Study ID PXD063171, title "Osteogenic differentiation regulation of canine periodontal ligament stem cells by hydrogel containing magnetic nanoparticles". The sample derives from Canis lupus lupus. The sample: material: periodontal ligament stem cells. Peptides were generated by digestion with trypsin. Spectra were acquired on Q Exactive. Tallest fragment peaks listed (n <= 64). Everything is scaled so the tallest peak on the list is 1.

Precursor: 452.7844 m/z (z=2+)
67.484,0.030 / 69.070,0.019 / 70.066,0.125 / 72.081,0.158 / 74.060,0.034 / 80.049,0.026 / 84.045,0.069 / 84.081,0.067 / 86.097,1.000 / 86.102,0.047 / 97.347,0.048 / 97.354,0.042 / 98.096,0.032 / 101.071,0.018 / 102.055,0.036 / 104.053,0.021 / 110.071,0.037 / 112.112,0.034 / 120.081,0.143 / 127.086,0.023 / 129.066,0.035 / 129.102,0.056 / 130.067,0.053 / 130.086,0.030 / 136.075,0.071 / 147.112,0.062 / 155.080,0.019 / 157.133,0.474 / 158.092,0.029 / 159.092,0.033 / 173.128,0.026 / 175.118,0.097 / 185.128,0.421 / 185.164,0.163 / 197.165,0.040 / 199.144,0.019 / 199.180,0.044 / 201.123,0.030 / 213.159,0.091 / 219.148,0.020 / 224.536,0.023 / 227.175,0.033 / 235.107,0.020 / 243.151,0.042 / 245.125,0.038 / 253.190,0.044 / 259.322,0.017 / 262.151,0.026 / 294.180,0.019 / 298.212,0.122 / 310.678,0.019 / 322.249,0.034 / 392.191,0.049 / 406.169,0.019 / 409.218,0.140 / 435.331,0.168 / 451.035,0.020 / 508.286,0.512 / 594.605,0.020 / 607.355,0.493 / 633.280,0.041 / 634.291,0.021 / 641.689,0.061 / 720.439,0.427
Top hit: ALLVVFSR
Match confidence: 0.99
Calculated mass: 903.5542 Da | Explained intensity: 72% | Backbone bonds with an ion: 6 of 7 | Precursor neutral mass: 903.554 Da
Annotated peaks: {"175.118": "y1 +R", "262.151": "y2 +S", "409.218": "y3 +F", "508.286": "y4 +V", "607.355": "y5 +V", "720.439": "y6 +L", "185.128": "b2 +AL", "298.212": "b3 +L", "158.092": "y1-NH3", "245.125": "y2-NH3", "392.191": "y3-NH3", "157.133": "a2", "185.164": "internal LV-CO", "199.144": "internal VV", "199.180": "internal LL-CO", "213.159": "internal LV", "227.175": "internal LL", "235.107": "internal FS", "72.081": "immonium V", "86.097": "immonium L/I", "120.081": "immonium F"}